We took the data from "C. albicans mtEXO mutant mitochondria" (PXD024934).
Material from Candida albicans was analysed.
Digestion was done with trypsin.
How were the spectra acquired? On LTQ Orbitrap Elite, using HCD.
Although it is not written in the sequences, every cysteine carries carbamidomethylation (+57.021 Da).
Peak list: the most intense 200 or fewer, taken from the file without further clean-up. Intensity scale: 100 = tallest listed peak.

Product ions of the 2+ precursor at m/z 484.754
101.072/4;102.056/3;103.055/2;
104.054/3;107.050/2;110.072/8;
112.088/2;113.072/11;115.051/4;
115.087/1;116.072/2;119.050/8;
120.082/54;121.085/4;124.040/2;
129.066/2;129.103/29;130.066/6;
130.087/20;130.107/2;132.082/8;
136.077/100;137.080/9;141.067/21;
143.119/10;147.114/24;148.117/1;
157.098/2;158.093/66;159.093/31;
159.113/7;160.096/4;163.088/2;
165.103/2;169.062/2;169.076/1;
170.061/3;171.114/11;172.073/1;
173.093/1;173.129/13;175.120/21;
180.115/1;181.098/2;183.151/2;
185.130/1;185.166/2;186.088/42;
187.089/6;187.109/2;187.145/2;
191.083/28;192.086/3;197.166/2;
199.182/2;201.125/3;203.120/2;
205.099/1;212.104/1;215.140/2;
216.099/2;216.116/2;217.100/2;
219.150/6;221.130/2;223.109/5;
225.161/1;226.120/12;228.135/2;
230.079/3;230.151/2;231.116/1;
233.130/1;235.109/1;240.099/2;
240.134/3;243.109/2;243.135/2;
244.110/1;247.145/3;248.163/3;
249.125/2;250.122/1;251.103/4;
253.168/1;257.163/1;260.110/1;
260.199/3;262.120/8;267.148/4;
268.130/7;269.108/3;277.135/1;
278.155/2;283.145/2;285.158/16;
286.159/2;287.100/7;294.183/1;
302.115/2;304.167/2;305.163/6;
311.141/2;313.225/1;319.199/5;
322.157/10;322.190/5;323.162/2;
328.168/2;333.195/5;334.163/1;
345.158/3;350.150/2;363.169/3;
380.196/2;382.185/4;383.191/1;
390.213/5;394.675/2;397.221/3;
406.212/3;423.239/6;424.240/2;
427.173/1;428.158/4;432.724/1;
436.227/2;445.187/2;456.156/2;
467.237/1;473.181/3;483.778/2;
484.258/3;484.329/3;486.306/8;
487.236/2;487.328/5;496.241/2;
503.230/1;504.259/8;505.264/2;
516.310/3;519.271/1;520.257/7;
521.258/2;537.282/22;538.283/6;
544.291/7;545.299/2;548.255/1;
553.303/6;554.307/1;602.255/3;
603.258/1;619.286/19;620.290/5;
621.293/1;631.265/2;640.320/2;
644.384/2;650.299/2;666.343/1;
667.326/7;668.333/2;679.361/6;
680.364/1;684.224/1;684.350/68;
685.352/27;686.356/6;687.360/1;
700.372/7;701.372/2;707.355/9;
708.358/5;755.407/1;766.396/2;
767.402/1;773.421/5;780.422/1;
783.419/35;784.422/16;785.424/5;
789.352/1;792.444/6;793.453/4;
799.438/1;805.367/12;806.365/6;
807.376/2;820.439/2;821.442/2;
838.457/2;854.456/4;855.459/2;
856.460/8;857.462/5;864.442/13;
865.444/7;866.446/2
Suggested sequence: NAVFNTFR (prob. 99%)
Molecular formula: C44H65N13O12; Calculated monoisotopic mass: 967.4876 Da; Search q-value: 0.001; Measured neutral mass: 967.493 Da; Specificity: one end was not made by the enzyme; Order taken from the database: none
What each peak is:
y1 175.120
y2 322.190
y3 423.239
y4 537.282
y5 684.350
y6 783.419
y7 854.456
b2 186.088
b3 285.158
y2-NH3 305.163
y3-NH3 406.212
y4-H2O 519.271
y4-NH3 520.257
y5-H2O 666.343
y5-NH3 667.326
y5-NH3++ 334.163
y6-NH3 766.396
b2-NH3 169.062
b3-H2O 267.148
b3-NH3 268.130
a2 158.093
a3 257.163
internal FNT-H2O 345.158
internal FNT 363.169
imm(R-NH3) 112.088
imm(F) 120.082
imm(F) 13C 121.085
b3 13C 286.159
y3 13C 424.240
y4-NH3 13C 521.258
y4 13C 538.283
y5-NH3 13C 668.333
y5 13C 685.352
y5 13C2 686.356
y5 13C3 687.360
y6-NH3 13C 767.402
y6 13C 784.422
y6 13C2 785.424
y7 13C 855.459